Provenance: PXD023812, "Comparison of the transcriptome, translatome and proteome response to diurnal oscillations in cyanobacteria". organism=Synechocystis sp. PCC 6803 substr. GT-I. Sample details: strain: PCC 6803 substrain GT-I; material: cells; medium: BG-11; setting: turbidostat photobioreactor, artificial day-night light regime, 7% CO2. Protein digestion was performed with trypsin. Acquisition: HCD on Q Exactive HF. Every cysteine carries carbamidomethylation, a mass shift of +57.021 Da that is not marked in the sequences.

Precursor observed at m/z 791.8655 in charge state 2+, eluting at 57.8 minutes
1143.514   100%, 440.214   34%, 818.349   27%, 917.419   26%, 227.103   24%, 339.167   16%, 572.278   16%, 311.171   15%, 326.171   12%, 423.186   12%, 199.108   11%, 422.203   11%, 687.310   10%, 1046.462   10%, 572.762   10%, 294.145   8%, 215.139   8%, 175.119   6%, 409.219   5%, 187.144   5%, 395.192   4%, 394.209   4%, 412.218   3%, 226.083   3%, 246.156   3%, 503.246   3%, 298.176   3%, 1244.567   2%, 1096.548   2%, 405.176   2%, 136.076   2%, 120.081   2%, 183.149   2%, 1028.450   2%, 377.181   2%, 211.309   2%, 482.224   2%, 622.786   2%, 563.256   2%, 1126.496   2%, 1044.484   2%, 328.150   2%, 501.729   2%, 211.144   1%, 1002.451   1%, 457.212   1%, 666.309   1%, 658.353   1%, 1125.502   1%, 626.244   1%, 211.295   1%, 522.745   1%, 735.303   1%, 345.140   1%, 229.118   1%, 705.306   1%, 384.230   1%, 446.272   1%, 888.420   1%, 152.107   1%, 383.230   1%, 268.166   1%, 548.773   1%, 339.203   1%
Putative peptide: (pyro)-QNLTPEVMDYYAR, probability 0.99
Formula: C70H103N17O23S
Calculated monoisotopic mass: 1581.7133 Da
Precursor error: +2.0 ppm
Share of listed intensity explained: 85%
Bonds covered: 11 of 12
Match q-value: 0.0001
Source protein: Sll1305 protein (sll1305, P73598)
Protein positions: 188-200
Species: Synechocystis sp.
Labelled peaks:
1143.514   100% [y(9)], 440.214   34% [b(4)], 818.349   27% [y(6)], 917.419   26% [y(7)], 227.103   24% [internal-PE], 339.167   16% [b(3)], 572.278   16% [y(4)], 311.171   15% [a(3)], 326.171   12% [internal-PEV], 423.186   12% [b(4)-17], 199.108   11% [internal-TP], 422.203   11% [b(4)-18], 687.310   10% [y(5)], 1046.462   10% [y(8)], 572.762   10% [n/a], 294.145   8% [n/a], 215.139   8% [internal-LT], 175.119   6% [y(1)], 409.219   5% [y(3)], 187.144   5% [internal-LT-28], 395.192   4% [n/a], 394.209   4% [n/a], 412.218   3% [a(4)], 226.083   3% [b(2)], 246.156   3% [y(2)], 503.246   3% [n/a], 298.176   3% [n/a], 1244.567   2% [y(10)], 1096.548   2% [n/a], 405.176   2% [n/a], 136.076   2% [imm Y], 120.081   2% [n/a], 183.149   2% [n/a], 1028.450   2% [y(8)-18], 377.181   2% [n/a], 211.309   2% [n/a], 482.224   2% [n/a], 622.786   2% [y(10)^2+], 563.256   2% [y(9)-18^2+], 1126.496   2% [y(9)-17], 1044.484   2% [n/a], 328.150   2% [internal-TPE], 501.729   2% [n/a], 211.144   1% [n/a], 1002.451   1% [n/a], 457.212   1% [internal-PEVM], 666.309   1% [b(6)], 658.353   1% [n/a], 1125.502   1% [y(9)-18], 626.244   1% [n/a], 211.295   1% [n/a], 522.745   1% [n/a], 735.303   1% [internal-PEVMDY], 345.140   1% [n/a], 229.118   1% [internal-EV], 705.306   1% [n/a], 384.230   1% [n/a], 446.272   1% [n/a], 888.420   1% [n/a], 152.107   1% [n/a], 383.230   1% [n/a], 268.166   1% [n/a], 548.773   1% [n/a], 339.203   1% [n/a]